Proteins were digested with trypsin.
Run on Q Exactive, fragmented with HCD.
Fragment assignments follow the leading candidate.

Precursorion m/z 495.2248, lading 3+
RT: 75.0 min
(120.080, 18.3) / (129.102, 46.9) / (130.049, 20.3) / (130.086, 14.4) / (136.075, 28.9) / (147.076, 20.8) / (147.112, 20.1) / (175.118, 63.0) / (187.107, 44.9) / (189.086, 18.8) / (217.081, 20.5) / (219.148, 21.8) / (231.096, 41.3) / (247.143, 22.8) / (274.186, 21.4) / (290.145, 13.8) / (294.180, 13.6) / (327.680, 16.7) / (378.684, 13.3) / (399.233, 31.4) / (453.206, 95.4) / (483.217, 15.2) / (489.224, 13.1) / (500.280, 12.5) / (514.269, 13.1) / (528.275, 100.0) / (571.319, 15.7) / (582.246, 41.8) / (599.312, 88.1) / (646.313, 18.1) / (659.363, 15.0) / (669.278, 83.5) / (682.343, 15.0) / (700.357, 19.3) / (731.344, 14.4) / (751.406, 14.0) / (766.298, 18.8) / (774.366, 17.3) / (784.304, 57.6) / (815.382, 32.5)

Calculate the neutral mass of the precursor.
Multiplying (m/z − 1.00728) by 3 gives a neutral mass of 1482.653 Da.

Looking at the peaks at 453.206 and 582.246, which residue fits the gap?
They sit 129.040 apart, and that matches glutamate (E) (residue mass 129.043).

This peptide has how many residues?
The peptide has 12 residues.

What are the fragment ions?
175.118 = y(1) +R | 290.145 = y(2) +D | 453.206 = y(3) +Y | 582.246 = y(4) +E | 669.278 = y(5) +S | 784.304 = y(6) +D | 399.233 = b(3) +REL | 528.275 = b(4) +E | 599.312 = b(5) +A | 700.357 = b(6) +T | 815.382 = b(7) +D | 766.298 = y(6)-18 | 682.343 = b(6)-18 | 500.280 = a(4) | 571.319 = a(5) | 489.224 = precursor-18(3+) | 189.086 = internal-TD-28 | 217.081 = internal-TD | 136.075 = imm Y

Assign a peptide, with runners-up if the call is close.
1) RELEATDSEYDR - confident

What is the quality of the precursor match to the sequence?
m/z (calc) = 495.2268; error = -4.1 ppm.

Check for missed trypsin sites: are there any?
1, on the C-terminal side of R1.

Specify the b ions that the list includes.
b3, b4, b5, b6 and b7.

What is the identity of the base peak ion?
m/z: 528.275 | Ion: b(4) | Description: the first 4 residues (RELE), charge 1+